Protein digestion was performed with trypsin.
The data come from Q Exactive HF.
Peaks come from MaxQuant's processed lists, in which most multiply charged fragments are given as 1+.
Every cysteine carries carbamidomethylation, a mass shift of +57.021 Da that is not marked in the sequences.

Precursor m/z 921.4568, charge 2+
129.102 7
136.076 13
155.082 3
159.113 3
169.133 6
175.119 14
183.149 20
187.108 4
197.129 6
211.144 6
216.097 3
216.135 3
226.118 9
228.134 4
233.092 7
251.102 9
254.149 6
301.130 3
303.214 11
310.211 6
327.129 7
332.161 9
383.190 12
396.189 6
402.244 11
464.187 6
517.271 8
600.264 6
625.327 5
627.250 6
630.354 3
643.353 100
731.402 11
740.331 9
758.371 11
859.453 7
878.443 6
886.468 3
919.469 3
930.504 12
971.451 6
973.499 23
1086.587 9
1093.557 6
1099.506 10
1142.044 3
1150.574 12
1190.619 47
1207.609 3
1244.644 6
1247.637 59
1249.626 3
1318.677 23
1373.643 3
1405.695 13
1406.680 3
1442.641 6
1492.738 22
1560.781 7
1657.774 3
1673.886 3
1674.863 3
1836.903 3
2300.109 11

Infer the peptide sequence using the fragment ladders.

For precursor m/z 921.4568 and charge 2+: neutral mass 1840.899 Da.

Reading from the C-terminal end, the y series starts at water plus a proton (19.018):
y1 175.119: +156.101 = R
y3 402.244: +227.125 = a gap, perhaps A + R, or L/I + N, or Q + V
y4 517.271: +115.027 = D
y5 630.354: +113.083 = L/I
y6 731.402: +101.048 = T
y7 859.453: +128.051 = Q
y8 930.504: +71.051 = A
y9 1093.557: +163.053 = Y
y10 1190.619: +97.062 = P
y11 1247.637: +57.018 = G
y12 1318.677: +71.040 = A
y13 1405.695: +87.018 = S
y14 1492.738: +87.043 = S
From the last y ion to the whole peptide (MH+): 349.17 = a stretch of undetermined residues

These singly charged ions give only part of the sequence: [gap 349.17]SSAGPYAQTLD[gap 227.125]R. Read L as L or I.

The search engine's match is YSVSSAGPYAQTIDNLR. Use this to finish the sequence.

YSV accounts for the 349.17 gap (calc. 349.164).
NL accounts for the 227.125 gap (calc. 227.127).
The peptide's calculated mass is 1840.896 Da.

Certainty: near certain
Peak labels: 136.076 imm(Y); 155.082 GP internal; 159.113 SV-CO internal; 175.119 y1; 187.108 SV internal; 216.097 SAG internal; 226.118 AGP internal; 228.134 NL internal; 233.092 b2-H2O; 251.102 b2; 332.161 b3-H2O; 402.244 y3; 517.271 y4; 630.354 y5; 731.402 y6; 859.453 y7; 930.504 y8; 1093.557 y9; 1190.619 y10; 1247.637 y11; 1318.677 y12; 1405.695 y13; 1492.738 y14